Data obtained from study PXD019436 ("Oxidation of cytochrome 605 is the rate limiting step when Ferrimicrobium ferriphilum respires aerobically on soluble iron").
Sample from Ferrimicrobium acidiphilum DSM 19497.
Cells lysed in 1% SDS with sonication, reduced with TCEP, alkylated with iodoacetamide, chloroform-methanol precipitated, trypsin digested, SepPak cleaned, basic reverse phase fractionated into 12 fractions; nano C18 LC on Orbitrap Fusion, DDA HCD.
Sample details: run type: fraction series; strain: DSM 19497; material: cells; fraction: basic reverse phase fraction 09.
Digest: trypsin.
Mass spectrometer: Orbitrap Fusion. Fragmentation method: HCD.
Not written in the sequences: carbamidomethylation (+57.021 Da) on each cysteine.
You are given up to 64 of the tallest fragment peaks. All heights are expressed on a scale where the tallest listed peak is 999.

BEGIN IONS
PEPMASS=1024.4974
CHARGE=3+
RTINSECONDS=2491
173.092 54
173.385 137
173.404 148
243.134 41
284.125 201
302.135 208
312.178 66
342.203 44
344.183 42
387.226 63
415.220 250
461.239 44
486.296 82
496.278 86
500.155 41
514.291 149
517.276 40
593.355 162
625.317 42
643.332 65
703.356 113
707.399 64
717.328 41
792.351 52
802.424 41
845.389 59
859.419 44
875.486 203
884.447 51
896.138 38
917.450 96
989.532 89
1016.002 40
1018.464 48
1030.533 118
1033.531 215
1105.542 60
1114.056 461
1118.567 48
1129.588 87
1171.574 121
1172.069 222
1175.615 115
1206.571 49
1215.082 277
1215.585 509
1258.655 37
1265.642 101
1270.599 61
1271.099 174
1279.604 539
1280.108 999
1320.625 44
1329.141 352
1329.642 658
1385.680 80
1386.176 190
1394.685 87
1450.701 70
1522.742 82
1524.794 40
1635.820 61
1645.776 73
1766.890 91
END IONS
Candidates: {"ATELVESDPTYVMLQQ[Deamidated]FENPANPAIHR": 0.95}
Share of listed intensity explained: 80%
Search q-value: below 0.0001
From protein: Cysteine synthase (cysK1, A0A0D8FRU4)
Position in protein: 129-155
Taxon: Ferrimicrobium acidiphilum
Labelled peaks:
| m/z | ion |
|---|---|
| 312.18 | y2 |
| 593.36 | y5 |
| 707.40 | y6 |
| 875.49 | y8 |
| 989.53 | y9 |
| 1118.57 | y10 |
| 1265.64 | y11 |
| 1394.69 | y12 |
| 1522.74 | y13 |
| 1635.82 | y14 |
| 1114.06 | y19++ |
| 1171.57 | y20++ |
| 1215.08 | y21++ |
| 1279.60 | y22++ |
| 1329.14 | y23++ |
| 1385.68 | y24++ |
| 173.09 | b2 |
| 302.14 | b3 |
| 415.22 | b4 |
| 514.29 | b5 |
| 643.33 | b6 |
| 845.39 | b8 |
| 1105.54 | y19-NH3++ |
| 1270.60 | y22-H2O++ |
| 1271.10 | y22-NH3++ |
| 1320.63 | y23-NH3++ |
| 284.13 | b3-H2O |
| 496.28 | b5-H2O |
| 625.32 | b6-H2O |
| 387.23 | a4 |
| 486.30 | a5 |
| 243.13 | EL internal |
| 342.20 | ELV internal |
| 344.18 | TEL internal |
| 461.24 | PTYV internal |
| 1172.07 | y20++ isotope |
| 1215.59 | y21++ isotope |
| 1280.11 | y22++ isotope |
| 1329.64 | y23++ isotope |
| 1386.18 | y24++ isotope |